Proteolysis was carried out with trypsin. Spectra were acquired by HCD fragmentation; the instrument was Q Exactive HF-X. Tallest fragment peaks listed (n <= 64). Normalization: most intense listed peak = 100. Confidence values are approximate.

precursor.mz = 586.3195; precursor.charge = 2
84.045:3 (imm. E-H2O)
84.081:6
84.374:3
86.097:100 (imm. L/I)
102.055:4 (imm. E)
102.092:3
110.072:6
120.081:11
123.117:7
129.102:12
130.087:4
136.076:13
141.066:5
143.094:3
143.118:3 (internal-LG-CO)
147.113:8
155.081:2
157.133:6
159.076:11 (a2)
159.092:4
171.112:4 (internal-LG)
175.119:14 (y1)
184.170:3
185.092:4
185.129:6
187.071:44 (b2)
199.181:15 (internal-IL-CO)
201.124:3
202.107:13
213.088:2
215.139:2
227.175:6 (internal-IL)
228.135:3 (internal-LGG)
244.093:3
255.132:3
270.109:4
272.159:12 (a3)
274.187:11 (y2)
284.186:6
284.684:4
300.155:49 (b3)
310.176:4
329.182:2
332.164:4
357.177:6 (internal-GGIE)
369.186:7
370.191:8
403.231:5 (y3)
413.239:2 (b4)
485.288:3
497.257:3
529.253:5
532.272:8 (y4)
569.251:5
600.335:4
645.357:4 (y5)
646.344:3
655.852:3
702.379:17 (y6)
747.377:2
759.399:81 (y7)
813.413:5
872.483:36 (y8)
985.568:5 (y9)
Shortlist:
1. GEILGGIEEVR | 0.99
Formula: C50H86N14O18 | Calculated monoisotopic mass: 1170.6245 Da | Precursor error: -0.0 ppm | Neutral mass: 1170.624 Da